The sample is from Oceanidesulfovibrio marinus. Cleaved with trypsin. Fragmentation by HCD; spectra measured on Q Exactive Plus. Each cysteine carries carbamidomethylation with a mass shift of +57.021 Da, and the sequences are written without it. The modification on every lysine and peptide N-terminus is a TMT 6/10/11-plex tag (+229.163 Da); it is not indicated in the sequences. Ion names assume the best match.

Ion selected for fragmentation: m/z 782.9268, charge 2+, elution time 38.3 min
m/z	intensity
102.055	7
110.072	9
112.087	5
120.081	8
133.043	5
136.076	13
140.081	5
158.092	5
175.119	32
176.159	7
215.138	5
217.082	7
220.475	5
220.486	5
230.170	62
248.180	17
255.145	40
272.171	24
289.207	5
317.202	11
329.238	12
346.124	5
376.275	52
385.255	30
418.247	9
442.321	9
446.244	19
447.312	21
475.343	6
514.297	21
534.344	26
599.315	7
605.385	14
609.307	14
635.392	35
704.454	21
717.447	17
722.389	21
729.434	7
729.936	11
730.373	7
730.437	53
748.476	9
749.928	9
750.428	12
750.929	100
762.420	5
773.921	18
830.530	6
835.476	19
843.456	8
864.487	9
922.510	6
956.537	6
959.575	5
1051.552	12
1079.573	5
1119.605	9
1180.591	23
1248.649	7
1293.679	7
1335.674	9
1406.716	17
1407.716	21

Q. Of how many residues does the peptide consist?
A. Peptide length = 11 residues.

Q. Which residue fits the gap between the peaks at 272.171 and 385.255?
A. Measured gap 113.084 versus residue mass 113.084: a match to leucine or isoleucine (L/I).

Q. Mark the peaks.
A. imm. E 102.055, imm. R-17 112.087, imm. Y 136.076, y1-17 158.092, y1 175.119, tag ion 230.170, y2-17 255.145, y2 272.171, a1 289.207, b1 317.202, int. SEE 346.124, y3 385.255, a2 418.247, b2 446.244, y4 514.297, b3 609.307, b4 722.389, y6 730.373, prec-18^2 773.921, b5 835.476, y7 843.456, b6 922.510, y8 956.537, b7 1051.552, y9 1119.605, b8 1180.591, y10 1248.649, b9 1293.679

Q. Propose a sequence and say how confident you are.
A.
  SEYLISEELPR (confidence 99%)